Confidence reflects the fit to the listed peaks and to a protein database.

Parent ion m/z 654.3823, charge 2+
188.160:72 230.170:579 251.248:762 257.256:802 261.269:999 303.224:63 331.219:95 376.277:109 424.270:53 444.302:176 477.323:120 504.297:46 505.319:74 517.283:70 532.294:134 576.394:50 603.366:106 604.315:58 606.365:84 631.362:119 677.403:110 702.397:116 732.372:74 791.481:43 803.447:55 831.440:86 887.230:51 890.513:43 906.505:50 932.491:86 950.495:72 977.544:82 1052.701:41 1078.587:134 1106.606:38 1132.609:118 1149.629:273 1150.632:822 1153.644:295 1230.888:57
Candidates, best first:
1. [TMT6plex]-TSNVATEK[TMT6plex] [99%]
Elemental formula: C50[13C]8H100N12[15N]2O19; Calculated mass: 1306.7498 Da; Precursor error: +0.2 ppm; Bonds covered: 7 of 7; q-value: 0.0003; Protein: Aminopeptidase (MGAL_10B092216A, A0A8B6HNS1); Organism: Mytilus galloprovincialis; Neutral mass: 1306.750 Da; Order not shown by the fragments: none
Marked peaks:
tag ion 230.170
a1 303.224
b1 331.219
y1 376.277
a3 504.297
y2 505.319
b3 532.294
a4 603.366
y3 606.365
b4 631.362
y4 677.403
b5 702.397
b6 803.447
y6 890.513
b7 932.491
y7 977.544

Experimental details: The analysed material came from Mytilus galloprovincialis. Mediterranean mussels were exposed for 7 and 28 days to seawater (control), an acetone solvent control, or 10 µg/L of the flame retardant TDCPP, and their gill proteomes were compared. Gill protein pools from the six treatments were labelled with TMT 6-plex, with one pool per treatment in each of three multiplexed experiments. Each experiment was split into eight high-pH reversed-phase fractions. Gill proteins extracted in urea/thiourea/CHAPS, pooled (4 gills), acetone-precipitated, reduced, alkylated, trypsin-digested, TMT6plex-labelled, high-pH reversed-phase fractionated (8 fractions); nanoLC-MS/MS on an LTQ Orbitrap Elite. Experimental condition: run type: fraction series; material: gills; mixed conditions: control, solvent control (acetone) and TDCPP 10 µg/L at 7 and 28 days; extract: high pH reversed-phase peptide fraction; fraction: fraction 4. The enzyme used for digestion was trypsin. Recorded on LTQ Orbitrap Elite.